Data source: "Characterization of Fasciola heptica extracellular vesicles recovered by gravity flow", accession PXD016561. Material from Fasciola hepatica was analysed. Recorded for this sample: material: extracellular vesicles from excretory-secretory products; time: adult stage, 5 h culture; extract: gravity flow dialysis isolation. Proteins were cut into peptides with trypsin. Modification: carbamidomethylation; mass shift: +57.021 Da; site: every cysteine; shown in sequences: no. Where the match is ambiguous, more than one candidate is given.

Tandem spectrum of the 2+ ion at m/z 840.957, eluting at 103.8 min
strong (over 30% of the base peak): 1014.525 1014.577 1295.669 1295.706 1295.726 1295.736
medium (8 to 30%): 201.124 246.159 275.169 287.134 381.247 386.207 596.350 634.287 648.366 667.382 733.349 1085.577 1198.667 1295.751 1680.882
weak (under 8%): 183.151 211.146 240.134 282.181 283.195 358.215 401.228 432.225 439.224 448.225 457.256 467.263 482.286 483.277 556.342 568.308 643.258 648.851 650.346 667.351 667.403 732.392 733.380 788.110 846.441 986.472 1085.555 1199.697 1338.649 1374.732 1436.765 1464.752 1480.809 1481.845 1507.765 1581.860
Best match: VTGQPLAPAIVWSDAR
Reliability: 0.99
Modified residues: none; Chemical formula: C76H121N21O22; Calculated monoisotopic mass: 1679.8995 Da; Intensity explained: 53%; Bond coverage: 11 of 15; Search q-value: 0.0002; Source protein: glycerol kinase (D915_007889, A0A4E0R224); Order not shown by the fragments: G3-Q4, P8-A9, S13-D14, A15-R16
Fragment ions:
- 1014.525: y9
- 1295.706: y12
- 1085.577: y10
- 667.382: b7
- 386.207: b4
- 733.349: y6
- 648.366: y12(2+)
- 1198.667: y11
- 246.159: y2
- 287.134: int. TGQ
- 634.287: y5
- 201.124: b2
- 596.350: b6
- 183.151: int. PL-CO
- 448.225: y4
- 211.146: int. PL
- 240.134: b3-H2O
- 282.181: int. PLA
- 1480.809: y14
- 846.441: y7
- 732.392: y14-NH3(2+)
- 650.346: b7-NH3
- 1581.860: y15